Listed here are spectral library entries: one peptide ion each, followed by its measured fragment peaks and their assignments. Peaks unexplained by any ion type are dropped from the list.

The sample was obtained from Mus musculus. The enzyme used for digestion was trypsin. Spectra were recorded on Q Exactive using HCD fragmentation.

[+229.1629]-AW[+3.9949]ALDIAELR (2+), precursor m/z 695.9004
102.055 [5][imm(E)] 112.087 [8][imm(R-NH3)] 157.108 [4][y1-H2O] 157.134 [6][internal AL-CO]
158.093 [23][y1-NH3] 173.092 [2][internal AE-CO] 175.119 [67][y1] 185.129 [8][internal AL]
201.087 [10][internal AE] 201.124 [2][internal LD-CO] 215.139 [5][internal EL-CO] 229.119 [5][internal LD]
230.170 [100][whole tag] 243.134 [3][internal EL] 270.192 [2][y2-H2O] 271.177 [17][y2-NH3]
273.212 [23][a1] 288.203 [97][y2] 300.156 [3][internal ALD] 301.208 [24][b1]
314.171 [7][internal IAE] 471.257 [3][y4-NH3] 473.271 [3][b2-H2O] 488.284 [6][y4]
490.228 [2][internal W[+3.9949]ALD] 491.282 [34][b2] 534.323 [7][a3] 562.319 [26][b3]
601.367 [65][y5] 647.410 [2][a4] 675.404 [13][b4] 687.392 [2][parent-NH3++]
716.394 [4][y6] 772.419 [3][b5-H2O] 790.430 [72][b5] 829.478 [5][y7]
900.511 [9][y8] 903.512 [14][b6] 974.552 [10][b7] 1073.568 [10][y9-NH3]
1090.591 [6][y9] 1103.594 [10][b8]
How sure: 90%